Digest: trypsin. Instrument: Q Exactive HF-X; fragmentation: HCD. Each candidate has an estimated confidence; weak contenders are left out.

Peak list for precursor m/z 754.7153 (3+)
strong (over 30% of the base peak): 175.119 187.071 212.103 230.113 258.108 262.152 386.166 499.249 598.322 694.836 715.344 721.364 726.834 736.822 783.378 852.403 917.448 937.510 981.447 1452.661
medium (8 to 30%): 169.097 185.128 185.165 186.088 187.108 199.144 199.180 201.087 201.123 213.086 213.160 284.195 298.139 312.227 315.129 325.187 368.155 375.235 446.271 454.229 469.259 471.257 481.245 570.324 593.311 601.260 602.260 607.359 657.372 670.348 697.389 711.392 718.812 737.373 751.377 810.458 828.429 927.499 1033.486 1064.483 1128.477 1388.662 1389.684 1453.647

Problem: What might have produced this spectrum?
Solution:
1. GAGEAIVVLPNLM(ox)EMQM(ox)ALSR - 99%

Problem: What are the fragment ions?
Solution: 726.834 = y12 2+ | 694.836 = y12-CH4SO 2+ | 262.152 = y2 | 258.108 = AGE internal | 981.447 = y8 | 783.378 = y13 2+ | 852.403 = y7 | 721.364 = y6 | 1452.661 = y12 | 386.166 = b5 | 175.119 = y1 | 499.249 = b6 | 598.322 = b7 | 917.448 = y8-CH4SO | 325.187 = LPN internal | 697.389 = b8 | 1388.662 = y12-CH4SO | 751.377 = y13-CH4SO 2+ | 1064.483 = y9-CH4SO | 312.227 = IVV internal | 593.311 = y5 | 1128.477 = y9 | 446.271 = y4 | 315.129 = b4 | 471.257 = a6 | 284.195 = AIV internal | 375.235 = y3 | 186.088 = b3 | 481.245 = b6-H2O | 601.260 = PNLM(ox)E internal | 368.155 = b5-H2O | 810.458 = b9 | 570.324 = a7

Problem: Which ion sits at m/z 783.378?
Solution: m/z 783.378 is identified as y13 2+, representing the last 13 residues (LPNLMEMQMALSR), charge 2+.